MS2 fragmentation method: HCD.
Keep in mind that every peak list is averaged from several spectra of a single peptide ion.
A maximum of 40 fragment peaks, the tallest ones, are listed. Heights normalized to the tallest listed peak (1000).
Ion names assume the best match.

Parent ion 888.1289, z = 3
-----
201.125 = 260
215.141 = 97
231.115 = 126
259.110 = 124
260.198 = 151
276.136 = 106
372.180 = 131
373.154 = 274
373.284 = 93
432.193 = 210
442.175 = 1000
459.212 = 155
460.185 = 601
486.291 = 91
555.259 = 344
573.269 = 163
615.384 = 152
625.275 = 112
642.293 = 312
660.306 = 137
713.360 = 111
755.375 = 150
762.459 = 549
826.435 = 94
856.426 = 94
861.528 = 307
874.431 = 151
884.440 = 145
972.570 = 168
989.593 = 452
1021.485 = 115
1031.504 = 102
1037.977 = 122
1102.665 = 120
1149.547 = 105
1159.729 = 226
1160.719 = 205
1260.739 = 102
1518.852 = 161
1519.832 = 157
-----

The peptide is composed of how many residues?
Its length is 24 residues.

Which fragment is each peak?
y2 +IK at 260.198; y3 +I at 373.284; y5 +NQ at 615.384; y6 +F at 762.459; y7 +V at 861.528; y8 +Q at 989.593; y9 +I at 1102.665; y11 +TG at 1260.739; y14 +GSN at 1518.852; b2 +Q[Gln->pyro-Glu]F at 259.110; b3 +N at 373.154; b4 +S at 460.185; b5 +L at 573.269; b6 +S at 660.306; y8-NH3 at 972.570; b4-H2O at 442.175; b5-H2O at 555.259; b6-H2O at 642.293; b7-H2O at 755.375; b8-H2O at 884.440; a2 at 231.115; a4 at 432.193; int(SL) at 201.125; int(LEE) at 372.180; int(SLEE) at 459.212; y14 13C at 1519.832

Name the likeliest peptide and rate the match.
{"Q[Gln->pyro-Glu]FNSLSLEELGSNTGIQVFNQIIK": "very high, 99%"}